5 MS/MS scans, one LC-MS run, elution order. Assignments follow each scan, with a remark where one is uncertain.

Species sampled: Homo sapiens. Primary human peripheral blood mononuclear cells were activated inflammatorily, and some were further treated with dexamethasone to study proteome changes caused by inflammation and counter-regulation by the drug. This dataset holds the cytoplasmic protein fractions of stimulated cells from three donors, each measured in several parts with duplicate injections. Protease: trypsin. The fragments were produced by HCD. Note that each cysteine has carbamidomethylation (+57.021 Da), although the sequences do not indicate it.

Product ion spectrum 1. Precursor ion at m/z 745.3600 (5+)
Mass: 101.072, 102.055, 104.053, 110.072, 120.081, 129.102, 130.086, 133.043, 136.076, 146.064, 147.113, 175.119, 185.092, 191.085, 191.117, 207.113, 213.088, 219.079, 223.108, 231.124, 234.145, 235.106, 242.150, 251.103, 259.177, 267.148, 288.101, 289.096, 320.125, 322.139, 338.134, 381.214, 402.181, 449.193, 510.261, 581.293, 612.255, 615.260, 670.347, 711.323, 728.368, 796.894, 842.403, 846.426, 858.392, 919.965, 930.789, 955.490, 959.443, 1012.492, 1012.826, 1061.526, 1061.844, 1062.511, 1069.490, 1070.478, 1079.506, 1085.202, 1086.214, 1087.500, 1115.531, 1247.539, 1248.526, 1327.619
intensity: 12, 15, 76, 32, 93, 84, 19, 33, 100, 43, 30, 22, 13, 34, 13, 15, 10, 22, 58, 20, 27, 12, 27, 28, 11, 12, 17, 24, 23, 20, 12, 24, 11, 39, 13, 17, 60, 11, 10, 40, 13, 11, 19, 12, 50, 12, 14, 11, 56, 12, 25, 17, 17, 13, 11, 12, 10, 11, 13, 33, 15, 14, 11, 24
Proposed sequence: MSSYAFFVQTCREEHKKKHPDSSVNFAEFSK picked at isotope +1 - 0.90
Matched intensity: 63%
Observed mass: 3721.764 Da (M+1 peak)
Peak annotations: 147.113 = y1 +K, 234.145 = y2 +S, 381.214 = y3 +F, 510.261 = y4 +E, 581.293 = y5 +A, 728.368 = y6 +F, 842.403 = y7 +N, 1115.531 = y10 +SSV, 1327.619 = y12 +PD, 796.894 = y14^2 +KH, 1012.492 = y25^3, 1061.526 = y26^3 +F, 1085.202 = y27^3 +A, 219.079 = b2 +MS, 129.102 = y1-H2O, 130.086 = y1-NH3, 711.323 = y6-NH3, 288.101 = b3-H2O, 191.085 = a2, 185.092 = int PD-CO, 207.113 = int YA-CO, 213.088 = int PD, 223.108 = int SY-CO, 235.106 = int YA, 251.103 = int SY, 320.125 = int SSY-H2O, 322.139 = int SYA, 338.134 = int SSY, 101.072 = Q immonium, 102.055 = E immonium, 104.053 = M immonium, 110.072 = H immonium, 120.081 = F immonium, 133.043 = C(cam) immonium, 136.076 = Y immonium, 1012.826 = y25^3 M+1

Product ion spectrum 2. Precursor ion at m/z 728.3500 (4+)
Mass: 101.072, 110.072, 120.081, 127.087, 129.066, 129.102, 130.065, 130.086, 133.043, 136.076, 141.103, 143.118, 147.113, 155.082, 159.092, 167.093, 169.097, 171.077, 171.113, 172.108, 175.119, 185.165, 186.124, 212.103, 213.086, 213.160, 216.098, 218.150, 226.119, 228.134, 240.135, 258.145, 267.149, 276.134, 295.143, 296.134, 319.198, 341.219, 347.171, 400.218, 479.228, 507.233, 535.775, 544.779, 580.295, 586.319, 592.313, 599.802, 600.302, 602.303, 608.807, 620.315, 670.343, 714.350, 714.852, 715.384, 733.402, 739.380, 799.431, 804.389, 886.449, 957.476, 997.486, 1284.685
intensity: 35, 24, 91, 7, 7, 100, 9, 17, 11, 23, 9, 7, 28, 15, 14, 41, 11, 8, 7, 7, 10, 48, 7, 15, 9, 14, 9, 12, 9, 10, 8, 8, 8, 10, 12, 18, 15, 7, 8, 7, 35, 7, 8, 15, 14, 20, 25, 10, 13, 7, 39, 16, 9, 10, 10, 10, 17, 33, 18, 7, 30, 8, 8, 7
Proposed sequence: KHTGSGILSMANAGPNTN[Deamidated]GSQFFICTAK - 0.40; alternatively KHTGSGILSMAN[Deamidated]AGPNTNGSQFFICTAK - 0.40; alternatively KHTGSGILSMANAGPN[Deamidated]TNGSQFFICTAK - 0.10
Observed mass: 2909.371 Da
Peak annotations (first sequence): 147.113 = y1 +K, 218.150 = y2 +A, 319.198 = y3 +T, 479.228 = y4 +C, 592.313 = y5 +I, 739.380 = y6 +F, 886.449 = y7 +F, 129.102 = y1-H2O, 130.086 = y1-NH3, 997.486 = y8-NH3, 276.134 = b6-NH3^2, 226.119 = int AGP, 240.135 = int SGI-H2O, 258.145 = int SGI, 296.134 = int HTG, 101.072 = Q immonium, 110.072 = H immonium, 120.081 = F immonium, 133.043 = C(cam) immonium

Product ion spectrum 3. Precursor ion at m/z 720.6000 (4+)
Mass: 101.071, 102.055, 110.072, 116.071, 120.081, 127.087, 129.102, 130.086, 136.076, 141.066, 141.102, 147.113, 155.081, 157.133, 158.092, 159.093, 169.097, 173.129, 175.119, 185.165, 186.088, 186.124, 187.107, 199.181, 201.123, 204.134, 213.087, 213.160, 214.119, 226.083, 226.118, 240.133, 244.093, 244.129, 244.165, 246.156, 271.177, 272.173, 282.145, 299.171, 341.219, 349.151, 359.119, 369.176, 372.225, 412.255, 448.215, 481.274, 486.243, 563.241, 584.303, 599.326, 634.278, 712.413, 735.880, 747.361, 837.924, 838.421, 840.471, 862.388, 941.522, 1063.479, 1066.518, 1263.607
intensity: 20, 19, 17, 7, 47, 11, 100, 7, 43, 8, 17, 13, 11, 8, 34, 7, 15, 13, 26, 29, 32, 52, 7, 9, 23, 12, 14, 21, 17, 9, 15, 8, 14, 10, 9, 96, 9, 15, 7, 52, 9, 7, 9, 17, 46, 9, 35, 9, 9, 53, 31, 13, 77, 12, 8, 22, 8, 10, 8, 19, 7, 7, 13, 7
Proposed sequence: NALLSLAKGDRSEDFGVNEDLADSDAR picked at isotope +1 - 0.90
Matched intensity: 54%
Observed mass: 2878.371 Da (M+1 peak)
Peak annotations: 175.119 = y1 +R, 246.156 = y2 +A, 448.215 = y4 +SD, 563.241 = y5 +D, 634.278 = y6 +A, 747.361 = y7 +L, 862.388 = y8 +D, 186.088 = b2 +NA, 299.171 = b3 +L, 412.255 = b4 +L, 735.880 = b14^2, 837.924 = b16^2 +FG, 1066.518 = b20^2, 282.145 = b3-NH3, 481.274 = b5-H2O, 158.092 = a2, 271.177 = a3, 173.129 = int LS-CO, 186.124 = int KG, 201.123 = int LS, 214.119 = int VN, 226.083 = int NE-H2O, 244.093 = int NE, 359.119 = int NED, 102.055 = E immonium, 120.081 = F immonium, 838.421 = b16^2 M+1

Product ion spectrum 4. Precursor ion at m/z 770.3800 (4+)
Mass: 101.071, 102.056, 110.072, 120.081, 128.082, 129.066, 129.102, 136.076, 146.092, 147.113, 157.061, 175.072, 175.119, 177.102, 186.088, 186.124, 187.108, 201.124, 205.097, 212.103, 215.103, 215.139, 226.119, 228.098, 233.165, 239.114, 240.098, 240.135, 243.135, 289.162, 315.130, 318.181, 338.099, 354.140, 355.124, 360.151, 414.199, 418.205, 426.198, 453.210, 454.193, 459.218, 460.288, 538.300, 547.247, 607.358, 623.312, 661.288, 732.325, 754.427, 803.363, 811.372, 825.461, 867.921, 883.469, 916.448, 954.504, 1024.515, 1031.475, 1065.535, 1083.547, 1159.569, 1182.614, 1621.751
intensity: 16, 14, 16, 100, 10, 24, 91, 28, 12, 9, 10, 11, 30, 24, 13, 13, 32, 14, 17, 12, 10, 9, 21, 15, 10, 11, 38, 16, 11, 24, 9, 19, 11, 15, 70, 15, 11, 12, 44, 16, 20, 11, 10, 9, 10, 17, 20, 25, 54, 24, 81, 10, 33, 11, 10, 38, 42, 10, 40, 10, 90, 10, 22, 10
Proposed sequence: QQDVLGFLEAN[Deamidated]KIGFEEKDIAANEENR - 0.65; alternatively QQDVLGFLEANKIGFEEKDIAANEENR picked at isotope +1 - 0.25
Observed mass: 3077.491 Da
Peak annotations (first sequence): 175.119 = y1 +R, 289.162 = y2 +N, 418.205 = y3 +E, 547.247 = y4 +E, 661.288 = y5 +N, 732.325 = y6 +A, 803.363 = y7 +A, 916.448 = y8 +I, 1031.475 = y9 +D, 1159.569 = y10 +K, 1621.751 = y14, 811.372 = y14^2, 867.921 = y15^2 +I, 1024.515 = b18^2, 239.114 = b2-H2O, 240.098 = b2-NH3, 354.140 = b3-H2O, 355.124 = b3-NH3, 453.210 = b4-H2O, 454.193 = b4-NH3, 623.312 = b6-H2O, 883.469 = b8-H2O, 1083.547 = b10-H2O, 101.071 = a1, 177.102 = int GF-CO, 186.088 = int AN, 187.108 = int DV-CO, 205.097 = int GF, 215.103 = int DV, 215.139 = int LE-CO, 243.135 = int LE, 315.130 = int ANE, 318.181 = int LGF, 102.056 = E immonium, 120.081 = F immonium

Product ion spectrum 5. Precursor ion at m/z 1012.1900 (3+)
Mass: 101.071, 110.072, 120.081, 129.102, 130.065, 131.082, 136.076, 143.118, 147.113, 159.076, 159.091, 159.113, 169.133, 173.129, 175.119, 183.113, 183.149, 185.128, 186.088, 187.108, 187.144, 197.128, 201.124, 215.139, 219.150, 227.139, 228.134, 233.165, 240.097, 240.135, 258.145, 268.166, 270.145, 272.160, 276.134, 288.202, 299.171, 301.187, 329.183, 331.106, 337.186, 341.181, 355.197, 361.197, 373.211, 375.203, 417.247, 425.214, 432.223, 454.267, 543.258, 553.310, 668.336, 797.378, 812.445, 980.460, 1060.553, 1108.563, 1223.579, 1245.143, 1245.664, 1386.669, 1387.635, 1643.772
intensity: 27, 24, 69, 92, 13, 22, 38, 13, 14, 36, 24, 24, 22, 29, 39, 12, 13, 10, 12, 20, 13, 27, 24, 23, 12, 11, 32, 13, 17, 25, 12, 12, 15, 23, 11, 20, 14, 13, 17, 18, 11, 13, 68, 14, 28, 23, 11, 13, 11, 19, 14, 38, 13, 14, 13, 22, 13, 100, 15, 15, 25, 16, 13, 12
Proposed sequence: SALTVQFVQGIFVEKYDPTIEDSYRK picked at isotope +1 - 0.85
Matched intensity: 48%
Observed mass: 3033.548 Da (M+1 peak)
Peak annotations: 147.113 = y1 +K, 553.310 = y4 +SYR, 668.336 = y5 +D, 797.378 = y6 +E, 1108.563 = y9 +PTI, 1223.579 = y10 +D, 159.076 = b2 +SA, 272.160 = b3 +L, 373.211 = b4 +T, 129.102 = y1-H2O, 355.197 = b4-H2O, 454.267 = b5-H2O, 131.082 = a2, 299.171 = int QGI, 329.183 = int TVQ, 375.203 = int VQF, 417.247 = int GIFV, 432.223 = int FVQG, 101.071 = Q immonium, 120.081 = F immonium, 136.076 = Y immonium